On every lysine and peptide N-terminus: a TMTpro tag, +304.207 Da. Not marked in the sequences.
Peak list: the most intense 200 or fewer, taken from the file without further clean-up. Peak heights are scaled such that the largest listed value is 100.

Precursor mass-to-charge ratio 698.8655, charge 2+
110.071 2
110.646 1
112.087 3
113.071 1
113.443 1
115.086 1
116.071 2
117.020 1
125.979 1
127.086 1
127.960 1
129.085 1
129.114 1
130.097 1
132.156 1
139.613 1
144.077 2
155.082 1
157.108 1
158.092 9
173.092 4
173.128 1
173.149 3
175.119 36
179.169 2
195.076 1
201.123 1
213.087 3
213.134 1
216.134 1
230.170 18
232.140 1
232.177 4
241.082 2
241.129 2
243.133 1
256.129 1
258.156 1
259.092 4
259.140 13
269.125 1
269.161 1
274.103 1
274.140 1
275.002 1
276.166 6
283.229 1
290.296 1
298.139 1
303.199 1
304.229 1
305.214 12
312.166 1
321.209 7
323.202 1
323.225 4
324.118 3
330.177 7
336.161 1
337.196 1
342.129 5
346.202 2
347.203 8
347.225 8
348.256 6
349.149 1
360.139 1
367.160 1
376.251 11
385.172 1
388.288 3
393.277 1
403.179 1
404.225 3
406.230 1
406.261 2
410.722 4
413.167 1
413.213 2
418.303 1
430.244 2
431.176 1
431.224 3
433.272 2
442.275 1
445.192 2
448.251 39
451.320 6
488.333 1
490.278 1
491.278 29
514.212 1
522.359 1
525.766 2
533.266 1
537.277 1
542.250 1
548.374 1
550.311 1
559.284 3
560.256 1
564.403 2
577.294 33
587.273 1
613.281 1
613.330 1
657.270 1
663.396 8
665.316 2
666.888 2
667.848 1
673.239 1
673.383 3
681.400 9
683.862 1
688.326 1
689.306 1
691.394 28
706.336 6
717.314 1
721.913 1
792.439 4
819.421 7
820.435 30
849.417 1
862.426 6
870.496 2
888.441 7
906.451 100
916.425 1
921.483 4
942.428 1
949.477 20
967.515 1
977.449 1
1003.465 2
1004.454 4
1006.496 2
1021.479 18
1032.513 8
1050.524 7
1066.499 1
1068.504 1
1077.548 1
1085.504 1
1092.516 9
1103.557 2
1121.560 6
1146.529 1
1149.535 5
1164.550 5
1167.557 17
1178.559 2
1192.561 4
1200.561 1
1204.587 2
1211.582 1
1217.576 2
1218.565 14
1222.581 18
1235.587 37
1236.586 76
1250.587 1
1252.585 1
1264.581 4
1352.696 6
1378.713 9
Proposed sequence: ADSIEETATR (99%)
PTMs: only the fixed ones | Mass error: -0.1 ppm | Explained intensity: 56% | Bond coverage: 9 of 9 | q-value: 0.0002 | Protein match: A-kinase anchor protein 13 (Akap13, E9Q394) | Protein's organism: Mus musculus | Residues whose order the peaks leave open: none
Ion assignments: Imm-R-NH3 112.087, Imm-R 129.114, internal TA-H2O 155.082, y1-H2O 157.108, y1-NH3 158.092, internal TA 173.092, internal SI-CO 173.128, y1 175.119, internal SI 201.123, internal EE-H2O 241.082, internal IE 243.133, internal TAT-H2O 256.129, y2-H2O 258.156, internal EE 259.092, y2-NH3 259.140, internal TAT 274.140, y2 276.166, intact tag 305.214, y3-NH3 330.177, internal EET-H2O 342.129, y3 347.203, a1 348.256, internal EET 360.139, b1 376.251, internal ETAT 403.179, y4-H2O 430.244, internal EETA 431.176, y4-NH3 431.224, internal DSIE 445.192, y4 448.251, b2 491.278, a3 550.311, y5-H2O 559.284, y5 577.294, a4 663.396, b4-H2O 673.383, y6-H2O 688.326, y6-NH3 689.306, b4 691.394, y6 706.336, a5 792.439, y7 819.421, b5 820.435, y8-H2O 888.441, y8 906.451, a6 921.483, b6 949.477, y9-H2O 1003.465, y9-NH3 1004.454, y9 1021.479, b7-H2O 1032.513, b7 1050.524, b8-H2O 1103.557, b8 1121.560

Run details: The sample was prepared from Mus musculus. Sample details: strain: C57BL/6J; genotype: wild type; mixed in run: ages 6, 15, 24 and 30 months. The peptides result from digestion with trypsin. Instrument = Orbitrap Fusion Lumos.